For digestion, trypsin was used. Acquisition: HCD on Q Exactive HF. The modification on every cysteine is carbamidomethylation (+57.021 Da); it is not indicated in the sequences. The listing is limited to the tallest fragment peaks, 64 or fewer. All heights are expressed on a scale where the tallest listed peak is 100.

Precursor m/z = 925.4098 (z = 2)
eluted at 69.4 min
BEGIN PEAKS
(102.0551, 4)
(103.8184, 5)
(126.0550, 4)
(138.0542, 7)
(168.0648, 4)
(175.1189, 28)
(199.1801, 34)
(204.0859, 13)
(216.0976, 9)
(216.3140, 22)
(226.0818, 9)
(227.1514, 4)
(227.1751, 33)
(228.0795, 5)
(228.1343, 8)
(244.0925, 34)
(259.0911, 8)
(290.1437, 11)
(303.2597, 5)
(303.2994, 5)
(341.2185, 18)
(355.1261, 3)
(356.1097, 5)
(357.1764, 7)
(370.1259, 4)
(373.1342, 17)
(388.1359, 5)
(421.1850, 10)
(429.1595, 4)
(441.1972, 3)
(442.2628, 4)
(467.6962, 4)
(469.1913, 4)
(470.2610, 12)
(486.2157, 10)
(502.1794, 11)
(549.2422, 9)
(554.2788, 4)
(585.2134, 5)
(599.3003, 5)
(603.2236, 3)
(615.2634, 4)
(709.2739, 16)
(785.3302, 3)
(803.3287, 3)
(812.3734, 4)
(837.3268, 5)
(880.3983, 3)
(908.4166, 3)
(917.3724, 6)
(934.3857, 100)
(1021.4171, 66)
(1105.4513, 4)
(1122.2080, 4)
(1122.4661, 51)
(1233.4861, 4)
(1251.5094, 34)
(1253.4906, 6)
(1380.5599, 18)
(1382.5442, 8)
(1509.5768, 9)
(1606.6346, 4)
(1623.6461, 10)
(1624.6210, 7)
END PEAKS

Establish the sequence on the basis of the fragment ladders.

For the precursor at m/z 925.4098 in charge state 2+, the neutral mass is 1848.805 Da.

From a start of water plus a proton (19.018), the y ions read from the C-terminal end:
y1 175.1189: +156.1011 = R
y2 290.1437: +115.0248 = D
y3 421.1850: +131.0413 = M
y4 549.2422: +128.0572 = Q
y5 709.2739: +160.0317 = C(+57.02)
y6 837.3268: +128.0529 = Q
y7 934.3857: +97.0589 = P
y8 1021.4171: +87.0314 = S
y9 1122.4661: +101.0490 = T
y10 1251.5094: +129.0433 = E
y11 1380.5599: +129.0505 = E
y13 1623.6461: +243.0862 = perhaps D + Q, or E + N, or G + W (order unknown)
Last y ion to whole peptide (MH+): 226.17 = a gap consistent with L/I + L/I

Beginning at a proton (1.007), read the b ions from the N-terminus:
b2 227.1751: +226.1678 = a gap consistent with L/I + L/I
b3 341.2185: +114.0434 = N
b4 470.2610: +129.0425 = E
b5 599.3003: +129.0393 = E

Partial sequence: [226.1678 Da]NEEETSPQCQMDR.

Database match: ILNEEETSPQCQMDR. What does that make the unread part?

The gap of 226.1678 is IL, calculated 226.168.
Total: 1848.798 Da calculated, 1848.805 Da from the precursor.

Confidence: 99%
Fragment annotation: 102.06 [E immonium]; 175.12 [y1]; 199.18 [a2]; 216.10 [int. NE-CO]; 226.08 [int. NE-H2O]; 227.18 [b2]; 228.13 [int. LN]; 244.09 [int. NE]; 259.09 [int. EE]; 290.14 [y2]; 341.22 [b3]; 355.13 [int. NEE-H2O]; 357.18 [int. LNE]; 370.13 [int. EEE-H2O]; 373.13 [int. NEE]; 388.14 [int. EEE]; 421.19 [y3]; 442.26 [a4]; 467.70 [y7++]; 470.26 [b4]; 486.22 [int. LNEE]; 502.18 [int. NEEE]; 549.24 [y4]; 599.30 [b5]; 709.27 [y5]; 812.37 [b7-NH3]; 837.33 [y6]; 934.39 [y7]; 1021.42 [y8]; 1105.45 [y9-NH3]; 1122.47 [y9]; 1233.49 [y10-H2O]; 1251.51 [y10]; 1380.56 [y11]; 1509.58 [y12]; 1623.65 [y13]